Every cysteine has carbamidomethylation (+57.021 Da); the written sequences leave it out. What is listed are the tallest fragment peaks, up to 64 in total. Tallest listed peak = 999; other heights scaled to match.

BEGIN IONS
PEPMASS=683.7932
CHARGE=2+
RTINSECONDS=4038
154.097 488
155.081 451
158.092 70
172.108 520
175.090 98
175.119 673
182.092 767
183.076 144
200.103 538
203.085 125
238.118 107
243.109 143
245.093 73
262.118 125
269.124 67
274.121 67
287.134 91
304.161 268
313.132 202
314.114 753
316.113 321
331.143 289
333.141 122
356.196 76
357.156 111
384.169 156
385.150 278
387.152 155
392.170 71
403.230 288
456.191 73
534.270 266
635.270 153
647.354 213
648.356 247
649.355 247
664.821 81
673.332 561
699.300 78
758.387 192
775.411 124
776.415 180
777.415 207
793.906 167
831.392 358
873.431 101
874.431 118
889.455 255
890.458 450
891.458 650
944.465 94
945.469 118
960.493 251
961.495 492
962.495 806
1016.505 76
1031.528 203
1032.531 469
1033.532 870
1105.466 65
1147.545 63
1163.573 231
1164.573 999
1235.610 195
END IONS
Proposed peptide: FNNCPVGWGCR [probable]
Modifications: only the fixed ones
Elemental formula: C58H83N19O16S2
Error: +0.9 ppm
Explained intensity: 9%
Backbone bonds with an ion: 5 of 10
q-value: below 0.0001
From protein: Glycine betaine/proline ABC transporter, periplasmic glycine betaine/proline-binding protein (SPO2441, Q5LQP7)
Location: 148-158
Neutral mass: 1365.572 Da
Annotated peaks: 158.092 y(1)-NH3, 175.119 y(1), 245.093 b(2)-NH3, 262.118 b(2), 392.170 y(3), 635.270 y(5), 831.392 y(7), 1105.466 y(9)

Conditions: The study's record names Alteromonas macleodii and Ruegeria pomeroyi DSS-3. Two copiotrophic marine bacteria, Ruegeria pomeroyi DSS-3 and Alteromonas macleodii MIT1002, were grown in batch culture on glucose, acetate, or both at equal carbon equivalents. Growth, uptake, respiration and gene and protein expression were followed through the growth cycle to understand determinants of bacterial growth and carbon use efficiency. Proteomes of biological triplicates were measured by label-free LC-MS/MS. The sample: strain: DSS-3; material: cells; medium: glucose + acetate. Proteins were subjected to digestion with trypsin. The mass spectrometer was Orbitrap Fusion.